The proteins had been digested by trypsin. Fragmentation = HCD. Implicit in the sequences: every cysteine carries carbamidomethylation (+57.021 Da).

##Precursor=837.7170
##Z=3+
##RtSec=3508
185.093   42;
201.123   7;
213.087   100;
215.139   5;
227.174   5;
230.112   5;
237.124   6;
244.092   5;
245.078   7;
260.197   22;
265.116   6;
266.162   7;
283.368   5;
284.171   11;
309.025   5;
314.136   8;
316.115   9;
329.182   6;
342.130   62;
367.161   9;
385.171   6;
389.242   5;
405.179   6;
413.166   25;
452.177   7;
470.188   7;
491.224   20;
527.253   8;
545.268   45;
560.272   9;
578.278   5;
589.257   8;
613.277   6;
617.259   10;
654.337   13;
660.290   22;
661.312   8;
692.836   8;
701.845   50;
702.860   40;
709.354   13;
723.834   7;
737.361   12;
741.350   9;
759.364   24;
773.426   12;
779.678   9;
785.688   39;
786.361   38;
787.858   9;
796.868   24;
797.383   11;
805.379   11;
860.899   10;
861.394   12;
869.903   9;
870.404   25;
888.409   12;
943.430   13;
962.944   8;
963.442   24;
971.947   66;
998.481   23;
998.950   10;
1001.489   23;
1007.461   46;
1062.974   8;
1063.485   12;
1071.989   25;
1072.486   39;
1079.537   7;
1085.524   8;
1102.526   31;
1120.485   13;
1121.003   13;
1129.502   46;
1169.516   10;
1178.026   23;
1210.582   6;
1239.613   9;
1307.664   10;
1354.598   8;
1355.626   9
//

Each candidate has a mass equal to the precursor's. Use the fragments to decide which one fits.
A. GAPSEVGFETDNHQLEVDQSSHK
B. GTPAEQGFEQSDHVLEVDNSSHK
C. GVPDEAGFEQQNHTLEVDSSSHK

C
The b and y ion matches total 2 for A, 2 for B and 16 for C.

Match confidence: near certain, 99%
Fragment matches:
* 213.087 = int. PD
* 971.947 = y17(2+)
* 342.130 = int. PDE
* 1129.502 = y20(2+)
* 1007.461 = y18(2+)
* 545.268 = y5
* 185.093 = int. PD-CO
* 785.688 = y21(3+)
* 1072.486 = y19(2+) isotope
* 1102.526 = y10
* 413.166 = int. PDEA
* 1071.989 = y19(2+)
* 870.404 = y8-H2O
* 963.442 = y17-NH3(2+)
* 759.364 = y7
* 796.868 = y14-NH3(2+)
* 1001.489 = y9
* 1178.026 = y21(2+)
* 660.290 = y6
* 1120.485 = y20-H2O(2+)
* 943.430 = y16(2+)
* 888.409 = y8
* 1063.485 = y19-NH3(2+)
* 861.394 = y15-NH3(2+)
* 805.379 = y14(2+)
* 284.171 = y2
* 617.259 = int. PDEAGF
* 1169.516 = y21-NH3(2+)
* 998.950 = y18-NH3(2+)
* 860.899 = y15-H2O(2+)
* 316.115 = int. DEA
* 869.903 = y15(2+)
* 741.350 = y13(2+)
* 962.944 = y17-H2O(2+)
* 1062.974 = y19-H2O(2+)
* 527.253 = y5-H2O
* 245.078 = int. DE
* 470.188 = int. PDEAG
* 266.162 = y2-H2O
* 405.179 = int. FEQ
* 215.139 = int. TL